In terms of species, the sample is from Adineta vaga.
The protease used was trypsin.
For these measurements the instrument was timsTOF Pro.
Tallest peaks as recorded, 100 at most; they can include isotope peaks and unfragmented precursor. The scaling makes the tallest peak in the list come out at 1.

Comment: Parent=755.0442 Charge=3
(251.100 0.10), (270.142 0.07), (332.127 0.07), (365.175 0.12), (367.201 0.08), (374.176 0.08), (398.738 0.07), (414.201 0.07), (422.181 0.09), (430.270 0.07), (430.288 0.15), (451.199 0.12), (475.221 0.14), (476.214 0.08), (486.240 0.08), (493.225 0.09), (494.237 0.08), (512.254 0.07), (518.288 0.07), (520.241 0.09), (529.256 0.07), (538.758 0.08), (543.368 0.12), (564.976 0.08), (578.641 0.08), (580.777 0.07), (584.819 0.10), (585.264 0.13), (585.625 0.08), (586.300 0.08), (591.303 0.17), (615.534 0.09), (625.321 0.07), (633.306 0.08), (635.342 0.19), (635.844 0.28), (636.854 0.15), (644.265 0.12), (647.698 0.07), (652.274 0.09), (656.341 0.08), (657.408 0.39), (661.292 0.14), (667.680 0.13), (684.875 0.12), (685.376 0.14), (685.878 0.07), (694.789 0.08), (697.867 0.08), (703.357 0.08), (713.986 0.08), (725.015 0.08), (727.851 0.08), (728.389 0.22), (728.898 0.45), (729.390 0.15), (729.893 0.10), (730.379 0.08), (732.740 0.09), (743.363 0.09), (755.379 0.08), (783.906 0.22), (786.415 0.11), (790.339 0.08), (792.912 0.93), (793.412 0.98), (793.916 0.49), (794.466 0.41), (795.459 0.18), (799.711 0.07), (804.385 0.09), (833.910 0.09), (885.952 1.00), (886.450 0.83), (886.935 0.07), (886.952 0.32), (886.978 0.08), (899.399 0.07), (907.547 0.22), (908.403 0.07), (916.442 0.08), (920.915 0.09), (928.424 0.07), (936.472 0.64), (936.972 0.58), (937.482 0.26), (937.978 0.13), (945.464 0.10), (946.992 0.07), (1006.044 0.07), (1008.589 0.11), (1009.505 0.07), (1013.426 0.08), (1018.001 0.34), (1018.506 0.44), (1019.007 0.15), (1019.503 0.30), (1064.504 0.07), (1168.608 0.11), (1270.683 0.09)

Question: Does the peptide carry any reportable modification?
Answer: Yes, list carbamidomethylation on C10.

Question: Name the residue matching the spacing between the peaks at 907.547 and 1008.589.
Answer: Gap: 101.042 | Match: threonine (T) | Residue mass: 101.048

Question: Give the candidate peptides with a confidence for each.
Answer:
1. EVYTWESVTC(cam)TIHNIVVGR, 99%

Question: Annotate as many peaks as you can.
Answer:
- 374.176: b3-H2O
- 430.270: y4
- 451.199: YTW internal
- 475.221: b4-H2O
- 476.214: TC(cam)TI internal
- 493.225: b4
- 543.368: y5
- 584.819: y10++
- 635.342: y11++
- 635.844: y11++ M+1
- 657.408: y6
- 661.292: b5-H2O
- 684.875: y12++
- 685.376: y12++ M+1
- 685.878: y12++ M+2
- 728.389: y13++
- 783.906: y14-H2O++
- 790.339: b6-H2O
- 792.912: y14++
- 793.412: y14++ M+1
- 793.916: y14++ M+2
- 794.466: y7
- 885.952: y15++
- 886.450: y15++ M+1
- 886.952: y15++ M+2
- 907.547: y8
- 936.472: y16++
- 936.972: y16++ M+1
- 937.482: y16++ M+2
- 937.978: y16++ M+3
- 1008.589: y9
- 1009.505: y17-NH3++
- 1018.001: y17++
- 1018.506: y17++ M+1
- 1019.007: y17++ M+2
- 1019.503: y17++ M+3
- 1168.608: y10

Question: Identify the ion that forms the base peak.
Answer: m/z 885.952 is y15++: the last 15 residues (WESVTCTIHNIVVGR), charge 2+.

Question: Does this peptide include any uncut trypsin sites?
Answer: Missed cleavages: none.